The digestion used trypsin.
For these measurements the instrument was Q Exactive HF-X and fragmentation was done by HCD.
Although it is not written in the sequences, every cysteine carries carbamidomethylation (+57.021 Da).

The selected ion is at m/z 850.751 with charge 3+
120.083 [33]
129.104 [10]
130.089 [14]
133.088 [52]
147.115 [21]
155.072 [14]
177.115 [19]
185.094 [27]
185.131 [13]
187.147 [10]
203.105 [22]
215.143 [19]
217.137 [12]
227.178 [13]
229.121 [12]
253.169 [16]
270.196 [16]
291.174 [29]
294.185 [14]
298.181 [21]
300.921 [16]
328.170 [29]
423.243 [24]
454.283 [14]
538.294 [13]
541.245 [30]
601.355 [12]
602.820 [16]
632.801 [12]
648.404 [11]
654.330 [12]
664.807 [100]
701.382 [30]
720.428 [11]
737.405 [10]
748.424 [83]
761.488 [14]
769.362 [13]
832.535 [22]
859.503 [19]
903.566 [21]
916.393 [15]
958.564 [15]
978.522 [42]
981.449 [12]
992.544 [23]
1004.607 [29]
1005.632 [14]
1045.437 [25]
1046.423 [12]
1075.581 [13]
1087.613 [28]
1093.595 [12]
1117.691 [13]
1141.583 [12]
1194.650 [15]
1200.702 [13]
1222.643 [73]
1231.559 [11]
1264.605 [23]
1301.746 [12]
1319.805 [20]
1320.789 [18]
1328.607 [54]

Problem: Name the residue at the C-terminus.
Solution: K, lysine.

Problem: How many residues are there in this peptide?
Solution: 21 residues long.

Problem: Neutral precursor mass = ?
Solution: 2549.231 Da, obtained as 3 × (m/z − 1.00728).

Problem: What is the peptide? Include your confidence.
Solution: LRPSFFPFTEPSVEM(ox)DISCFK, probability 0.99

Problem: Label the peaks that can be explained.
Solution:
664.807: y11(2+)
748.424: b6
1222.643: b10
1328.607: y11
120.083: Imm-F
541.245: y4
185.094: int PS
1045.437: y8
423.243: b7(2+)
1264.605: y11-CH4SO
992.544: b8
147.115: y1
602.820: b10-H2O(2+)
253.169: b2-NH3
270.196: b2
1194.650: a10
916.393: y7
294.185: y2
130.089: y1-NH3
454.283: b4
1075.581: b9-H2O
538.294: b9-H2O(2+)
769.362: y6
1093.595: b9
654.330: y5
601.355: b5
229.121: int VE
632.801: y11-CH4SO(2+)
981.449: y8-CH4SO
720.428: a6
1231.559: y10
129.104: y1-H2O
Likely co-fragmented peptide: ITDATLEVSQLIEAAK [z=2] - b2 215.143, y8 859.503, y9 958.564, y10 1087.613, y11 1200.702, y12 1301.746